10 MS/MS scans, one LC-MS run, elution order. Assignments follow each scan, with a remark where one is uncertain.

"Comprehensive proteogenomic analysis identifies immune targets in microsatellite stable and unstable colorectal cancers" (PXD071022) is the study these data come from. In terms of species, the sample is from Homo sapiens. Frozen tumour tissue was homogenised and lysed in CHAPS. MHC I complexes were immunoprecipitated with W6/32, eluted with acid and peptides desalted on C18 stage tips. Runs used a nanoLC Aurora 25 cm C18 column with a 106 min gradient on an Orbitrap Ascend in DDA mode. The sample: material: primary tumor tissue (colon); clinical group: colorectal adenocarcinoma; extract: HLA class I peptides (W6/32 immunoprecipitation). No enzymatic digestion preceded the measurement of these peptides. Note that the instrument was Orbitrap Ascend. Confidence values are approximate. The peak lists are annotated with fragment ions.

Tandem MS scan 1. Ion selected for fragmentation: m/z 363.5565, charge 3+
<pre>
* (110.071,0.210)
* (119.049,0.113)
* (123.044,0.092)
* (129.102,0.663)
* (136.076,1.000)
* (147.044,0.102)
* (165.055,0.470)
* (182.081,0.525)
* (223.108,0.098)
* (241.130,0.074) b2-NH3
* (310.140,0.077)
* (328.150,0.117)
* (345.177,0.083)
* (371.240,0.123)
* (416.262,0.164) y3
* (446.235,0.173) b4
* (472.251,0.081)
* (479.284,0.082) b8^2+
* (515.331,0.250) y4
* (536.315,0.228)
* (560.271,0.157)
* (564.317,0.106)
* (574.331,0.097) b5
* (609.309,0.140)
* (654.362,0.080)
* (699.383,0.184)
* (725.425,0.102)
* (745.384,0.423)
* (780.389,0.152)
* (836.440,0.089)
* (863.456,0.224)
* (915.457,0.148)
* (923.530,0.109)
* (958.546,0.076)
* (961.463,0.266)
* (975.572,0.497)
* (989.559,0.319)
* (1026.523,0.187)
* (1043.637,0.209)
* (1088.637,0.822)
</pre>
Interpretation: TRTSKVRQL, 90%
From protein: Receptor-interacting serine/threonine-protein kinase 2 (RIPK2, O43353); Location: 482-490; Order not fixed by the main ion series: T1-S4, R7-Q8
Further peaks fit a co-eluting peptide: KTDGKKSYY (3+, m/z 363.86): y1 182.08, b3 345.18, y4 560.27, y6 745.38, y8 961.46

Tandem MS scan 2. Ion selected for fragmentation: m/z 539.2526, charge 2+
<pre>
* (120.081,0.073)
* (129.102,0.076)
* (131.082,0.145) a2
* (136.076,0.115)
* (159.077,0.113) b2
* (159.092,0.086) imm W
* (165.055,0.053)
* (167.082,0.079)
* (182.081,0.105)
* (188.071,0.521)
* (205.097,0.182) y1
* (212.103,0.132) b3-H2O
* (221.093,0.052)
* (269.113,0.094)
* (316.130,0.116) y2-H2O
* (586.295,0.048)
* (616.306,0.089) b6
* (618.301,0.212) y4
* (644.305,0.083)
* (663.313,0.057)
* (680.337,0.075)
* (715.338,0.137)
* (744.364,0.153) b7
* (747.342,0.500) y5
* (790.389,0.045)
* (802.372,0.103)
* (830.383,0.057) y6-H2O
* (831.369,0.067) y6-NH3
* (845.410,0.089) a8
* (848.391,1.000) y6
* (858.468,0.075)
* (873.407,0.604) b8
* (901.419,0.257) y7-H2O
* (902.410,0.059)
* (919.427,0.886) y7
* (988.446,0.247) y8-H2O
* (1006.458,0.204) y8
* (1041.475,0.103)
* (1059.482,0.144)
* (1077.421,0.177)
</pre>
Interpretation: ASATERQEW, 99%
From protein: Pleckstrin homology domain-containing family F member 1 (PLEKHF1, Q96S99); Location: 114-122; Order not fixed by the main ion series: none

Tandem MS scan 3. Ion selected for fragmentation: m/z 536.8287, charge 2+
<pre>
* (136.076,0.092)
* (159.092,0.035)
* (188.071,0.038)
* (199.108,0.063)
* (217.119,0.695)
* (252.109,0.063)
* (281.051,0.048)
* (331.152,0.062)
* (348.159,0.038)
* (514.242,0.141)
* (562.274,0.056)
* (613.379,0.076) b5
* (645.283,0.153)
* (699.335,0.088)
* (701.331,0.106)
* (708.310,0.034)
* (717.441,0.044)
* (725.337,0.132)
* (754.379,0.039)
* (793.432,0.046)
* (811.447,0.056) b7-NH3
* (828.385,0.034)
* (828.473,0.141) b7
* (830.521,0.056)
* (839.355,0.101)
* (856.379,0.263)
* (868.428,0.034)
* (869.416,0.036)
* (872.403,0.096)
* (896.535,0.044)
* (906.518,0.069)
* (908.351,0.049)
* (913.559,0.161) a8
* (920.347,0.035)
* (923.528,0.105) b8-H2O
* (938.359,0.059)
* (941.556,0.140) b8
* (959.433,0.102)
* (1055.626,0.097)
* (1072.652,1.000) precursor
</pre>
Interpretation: RSKLQSQLL, 90%
From protein: Dynamin-2 (DNM2, P50570); Location: 297-305; Order not fixed by the main ion series: R1-Q5, S6-Q7
Further peaks fit a co-eluting peptide: NPHNVYMPT (2+, m/z 536.75): y2 217.12, y3 348.16, b5 562.27, b6 725.34, b7 856.38

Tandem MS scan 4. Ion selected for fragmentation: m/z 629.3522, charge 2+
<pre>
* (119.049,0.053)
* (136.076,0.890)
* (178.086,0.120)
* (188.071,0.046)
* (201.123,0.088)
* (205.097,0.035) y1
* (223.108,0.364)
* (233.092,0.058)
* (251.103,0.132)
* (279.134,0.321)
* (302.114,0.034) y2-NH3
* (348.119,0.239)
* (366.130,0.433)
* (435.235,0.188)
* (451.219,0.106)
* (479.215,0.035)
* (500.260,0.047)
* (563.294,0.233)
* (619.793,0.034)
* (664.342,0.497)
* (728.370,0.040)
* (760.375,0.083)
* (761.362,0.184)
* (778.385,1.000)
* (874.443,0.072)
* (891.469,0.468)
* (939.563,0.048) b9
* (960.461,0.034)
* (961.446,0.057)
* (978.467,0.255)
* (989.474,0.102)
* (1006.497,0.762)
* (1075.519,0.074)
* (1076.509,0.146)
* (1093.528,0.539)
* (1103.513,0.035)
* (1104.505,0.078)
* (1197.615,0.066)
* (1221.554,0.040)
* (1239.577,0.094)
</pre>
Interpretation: IAKKIDAAQNW, 60%
Further peaks fit a co-eluting peptide: YSDLNTQRPY (2+, m/z 628.80): b2 251.10, y2 279.13, b3 366.13, y3 435.24, b4 479.22, y4 563.29, y5 664.34, y6 778.39, y7 891.47, b8 978.47, y8 1006.50, b9 1075.52, y9 1093.53

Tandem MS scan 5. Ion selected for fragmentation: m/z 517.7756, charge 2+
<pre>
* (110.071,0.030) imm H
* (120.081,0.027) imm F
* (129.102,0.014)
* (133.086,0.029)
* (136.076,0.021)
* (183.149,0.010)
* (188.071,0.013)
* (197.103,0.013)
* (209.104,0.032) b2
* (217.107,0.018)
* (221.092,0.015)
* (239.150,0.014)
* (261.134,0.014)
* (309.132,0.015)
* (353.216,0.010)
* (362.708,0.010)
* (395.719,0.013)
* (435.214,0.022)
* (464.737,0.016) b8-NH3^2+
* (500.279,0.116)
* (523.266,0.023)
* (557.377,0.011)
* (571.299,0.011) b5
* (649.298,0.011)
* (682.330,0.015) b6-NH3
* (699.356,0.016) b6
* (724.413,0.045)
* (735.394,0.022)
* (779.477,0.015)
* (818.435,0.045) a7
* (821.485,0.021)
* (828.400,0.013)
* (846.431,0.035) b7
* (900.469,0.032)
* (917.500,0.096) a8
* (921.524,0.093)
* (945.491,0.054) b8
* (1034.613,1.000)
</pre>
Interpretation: HASKFQFVA, 90%
From protein: EH domain-binding protein 1 (EHBP1, Q8NDI1); Location: 14-22; Order not fixed by the main ion series: H1-A2, S3-F5

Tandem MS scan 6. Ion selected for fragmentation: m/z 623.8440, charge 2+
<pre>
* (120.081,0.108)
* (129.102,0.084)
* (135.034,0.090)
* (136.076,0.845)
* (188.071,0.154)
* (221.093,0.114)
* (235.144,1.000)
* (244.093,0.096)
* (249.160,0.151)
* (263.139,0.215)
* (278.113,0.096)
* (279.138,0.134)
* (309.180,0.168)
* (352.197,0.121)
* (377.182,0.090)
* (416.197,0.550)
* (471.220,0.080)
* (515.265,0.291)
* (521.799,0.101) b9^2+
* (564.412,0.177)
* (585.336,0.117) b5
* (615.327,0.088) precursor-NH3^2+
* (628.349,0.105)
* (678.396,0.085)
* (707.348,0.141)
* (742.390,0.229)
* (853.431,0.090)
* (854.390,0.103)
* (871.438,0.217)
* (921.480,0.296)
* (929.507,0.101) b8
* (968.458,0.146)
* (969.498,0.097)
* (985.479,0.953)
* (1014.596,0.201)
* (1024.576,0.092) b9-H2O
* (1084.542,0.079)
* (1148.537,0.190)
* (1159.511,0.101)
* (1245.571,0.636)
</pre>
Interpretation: RSIVEKSELW, 90%
From protein: Inositol 1,4,5-trisphosphate-gated calcium channel ITPR1 (ITPR1, Q14643); Location: 1133-1142; Order not fixed by the main ion series: R1-E5, K6-E8
Further peaks fit a co-eluting peptide: VYNENLVHM[Oxidation]I (2+, m/z 624.31): b2 263.14, y2 279.14, b3 377.18, y3 416.20, y4 515.27, y5 628.35, y6 742.39, y7 871.44, y8 985.48, y9 1148.54

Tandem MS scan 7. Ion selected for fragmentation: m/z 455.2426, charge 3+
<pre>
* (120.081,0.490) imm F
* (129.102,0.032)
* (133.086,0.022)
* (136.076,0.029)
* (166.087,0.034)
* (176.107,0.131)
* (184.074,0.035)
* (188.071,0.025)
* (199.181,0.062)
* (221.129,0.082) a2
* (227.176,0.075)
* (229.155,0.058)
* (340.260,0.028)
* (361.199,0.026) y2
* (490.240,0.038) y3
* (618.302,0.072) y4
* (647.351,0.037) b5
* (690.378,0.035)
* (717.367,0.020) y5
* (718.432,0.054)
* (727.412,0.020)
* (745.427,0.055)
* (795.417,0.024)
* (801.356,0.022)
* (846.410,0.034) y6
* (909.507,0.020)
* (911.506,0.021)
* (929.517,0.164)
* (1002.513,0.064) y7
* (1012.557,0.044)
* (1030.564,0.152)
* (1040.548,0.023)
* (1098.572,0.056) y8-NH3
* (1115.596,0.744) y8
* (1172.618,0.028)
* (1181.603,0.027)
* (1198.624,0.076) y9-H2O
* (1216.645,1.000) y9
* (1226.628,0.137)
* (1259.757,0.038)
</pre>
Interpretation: FTLREVQERW, 99%
From protein: Microspherule protein 1 (MCRS1, Q96EZ8); Location: 166-175; Order not fixed by the main ion series: R9-W10

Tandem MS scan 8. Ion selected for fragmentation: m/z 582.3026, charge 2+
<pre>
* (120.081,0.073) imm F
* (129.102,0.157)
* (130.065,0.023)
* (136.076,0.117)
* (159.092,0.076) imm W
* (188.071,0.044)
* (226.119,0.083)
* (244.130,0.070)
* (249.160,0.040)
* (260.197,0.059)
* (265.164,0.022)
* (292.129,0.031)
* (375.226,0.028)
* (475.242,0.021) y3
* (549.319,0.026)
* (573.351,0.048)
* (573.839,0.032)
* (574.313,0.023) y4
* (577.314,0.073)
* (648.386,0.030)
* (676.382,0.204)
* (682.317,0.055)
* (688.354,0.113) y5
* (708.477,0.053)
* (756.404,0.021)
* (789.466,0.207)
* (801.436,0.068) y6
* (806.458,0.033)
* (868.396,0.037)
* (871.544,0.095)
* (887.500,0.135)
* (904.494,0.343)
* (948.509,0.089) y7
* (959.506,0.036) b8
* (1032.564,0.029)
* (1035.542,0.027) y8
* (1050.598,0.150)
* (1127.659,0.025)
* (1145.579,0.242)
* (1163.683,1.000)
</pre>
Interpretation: QSFLNVRNW, 90%
Order not fixed by the main ion series: R7-N8

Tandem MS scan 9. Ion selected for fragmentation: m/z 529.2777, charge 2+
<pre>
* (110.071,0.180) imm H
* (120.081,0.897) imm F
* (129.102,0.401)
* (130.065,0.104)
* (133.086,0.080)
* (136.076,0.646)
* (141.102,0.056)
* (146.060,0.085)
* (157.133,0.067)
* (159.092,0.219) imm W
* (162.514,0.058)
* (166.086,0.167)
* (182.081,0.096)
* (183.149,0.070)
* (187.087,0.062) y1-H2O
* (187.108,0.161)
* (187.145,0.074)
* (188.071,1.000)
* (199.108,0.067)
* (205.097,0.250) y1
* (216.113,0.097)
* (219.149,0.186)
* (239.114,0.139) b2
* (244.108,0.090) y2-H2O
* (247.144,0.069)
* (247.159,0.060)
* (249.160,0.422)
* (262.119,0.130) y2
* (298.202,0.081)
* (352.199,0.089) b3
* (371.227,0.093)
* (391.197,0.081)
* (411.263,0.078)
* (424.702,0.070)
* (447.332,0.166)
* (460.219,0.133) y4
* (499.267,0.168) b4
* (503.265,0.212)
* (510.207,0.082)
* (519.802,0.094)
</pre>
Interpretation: HTLFVPTGW, 99%
From protein: Lysine-specific demethylase 7A (KDM7A, Q6ZMT4); Location: 344-352; Order not fixed by the main ion series: H1-T2, P6-T7

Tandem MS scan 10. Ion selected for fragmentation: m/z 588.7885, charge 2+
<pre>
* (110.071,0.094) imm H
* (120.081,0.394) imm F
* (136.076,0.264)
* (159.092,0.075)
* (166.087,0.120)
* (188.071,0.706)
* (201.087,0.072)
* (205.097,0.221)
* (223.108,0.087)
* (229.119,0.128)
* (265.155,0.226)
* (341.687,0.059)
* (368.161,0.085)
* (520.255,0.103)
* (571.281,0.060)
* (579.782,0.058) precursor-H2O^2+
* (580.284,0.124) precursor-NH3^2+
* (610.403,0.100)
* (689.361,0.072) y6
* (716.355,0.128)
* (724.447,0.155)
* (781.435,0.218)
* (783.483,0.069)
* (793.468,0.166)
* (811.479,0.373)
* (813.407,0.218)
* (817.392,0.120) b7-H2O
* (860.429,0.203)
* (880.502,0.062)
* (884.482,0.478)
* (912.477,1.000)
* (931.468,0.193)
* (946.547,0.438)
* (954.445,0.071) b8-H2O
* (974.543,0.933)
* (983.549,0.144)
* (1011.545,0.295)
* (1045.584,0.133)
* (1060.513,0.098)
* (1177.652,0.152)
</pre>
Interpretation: QPFDSIFHSV, 60%